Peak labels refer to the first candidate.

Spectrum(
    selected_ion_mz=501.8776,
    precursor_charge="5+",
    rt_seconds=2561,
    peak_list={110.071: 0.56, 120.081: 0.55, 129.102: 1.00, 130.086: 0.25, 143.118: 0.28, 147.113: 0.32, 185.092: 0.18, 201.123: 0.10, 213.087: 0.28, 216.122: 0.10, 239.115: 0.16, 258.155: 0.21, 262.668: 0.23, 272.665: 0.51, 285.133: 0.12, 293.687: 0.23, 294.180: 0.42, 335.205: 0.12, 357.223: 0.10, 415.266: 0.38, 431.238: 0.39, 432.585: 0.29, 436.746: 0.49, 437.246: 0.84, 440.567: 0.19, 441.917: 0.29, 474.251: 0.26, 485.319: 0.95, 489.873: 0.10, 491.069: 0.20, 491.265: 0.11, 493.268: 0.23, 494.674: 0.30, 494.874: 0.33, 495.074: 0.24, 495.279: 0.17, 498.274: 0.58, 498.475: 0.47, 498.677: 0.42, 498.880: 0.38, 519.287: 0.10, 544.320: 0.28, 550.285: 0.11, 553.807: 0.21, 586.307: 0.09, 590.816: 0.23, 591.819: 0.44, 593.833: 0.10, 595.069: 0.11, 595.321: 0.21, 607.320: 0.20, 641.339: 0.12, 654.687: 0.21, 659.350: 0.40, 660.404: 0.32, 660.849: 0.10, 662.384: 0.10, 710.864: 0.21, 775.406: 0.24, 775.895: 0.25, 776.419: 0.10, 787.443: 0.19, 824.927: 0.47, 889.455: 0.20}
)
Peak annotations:
mz,ion
110.071,imm(H)
120.081,imm(F)
129.102,y1-18
130.086,y1-17
147.113,y1
216.122,y3^2
239.115,int. TH
258.155,b2
272.665,y4^2
285.133,int. HF
293.687,b5^2
294.180,y2
335.205,b6-18^2
357.223,b3
431.238,y3
440.567,y10^3
441.917,b12^3
474.251,y11^3
485.319,b4
498.274,precursor-18^5
498.475,precursor-17^5
498.677,precursor-17^5 iso1
498.880,precursor-17^5 iso2
544.320,y4
550.285,y13^3
591.819,y9^2
593.833,b11^2
641.339,y5-18
654.687,b17^3
659.350,y5
710.864,y11^2
787.443,y6
824.927,y13^2
Proposed sequence: TRVKTTGIVETHFTFKDLHFK
Confidence: high
Elemental formula: C116H181N31O31 | Calculated monoisotopic mass: 2504.3540 Da | Bond coverage: 14 of 20 | Residues the ladder does not order: T1-R2, T6-I8, V9-E10, F13-F15

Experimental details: The sample comes from Homo sapiens. Digestion of the proteins employed trypsin. Frag. method: HCD.